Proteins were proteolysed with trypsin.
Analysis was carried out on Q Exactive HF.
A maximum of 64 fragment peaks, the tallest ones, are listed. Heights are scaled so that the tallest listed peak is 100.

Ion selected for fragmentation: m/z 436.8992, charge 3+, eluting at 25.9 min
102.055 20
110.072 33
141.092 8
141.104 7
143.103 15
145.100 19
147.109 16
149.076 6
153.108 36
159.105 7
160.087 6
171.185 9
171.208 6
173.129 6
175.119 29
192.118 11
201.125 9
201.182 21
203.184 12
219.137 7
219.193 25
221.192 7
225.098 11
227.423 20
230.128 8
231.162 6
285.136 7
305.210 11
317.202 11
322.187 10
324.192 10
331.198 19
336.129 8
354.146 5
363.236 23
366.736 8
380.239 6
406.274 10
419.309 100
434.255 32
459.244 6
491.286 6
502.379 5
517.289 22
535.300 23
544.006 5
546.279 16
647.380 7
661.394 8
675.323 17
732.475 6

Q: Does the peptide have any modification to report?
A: The answer is yes: an iTRAQ 8-plex tag on the N-terminus.

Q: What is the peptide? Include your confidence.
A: (itraq8)-ETVESHFR
Chance of being right: 99%

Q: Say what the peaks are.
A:
102.055  immonium E
110.072  immonium H
175.119  y1
230.128  y3^2
305.210  intact tag
322.187  y2
434.255  b1
459.244  y3
517.289  b2-18
535.300  b2
546.279  y4
675.323  y5

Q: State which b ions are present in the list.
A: b1 and b2.

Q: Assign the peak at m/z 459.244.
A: m/z 459.244 is identified as y3, representing the last 3 residues (HFR), charge 1+.

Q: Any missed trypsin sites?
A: No missed sites.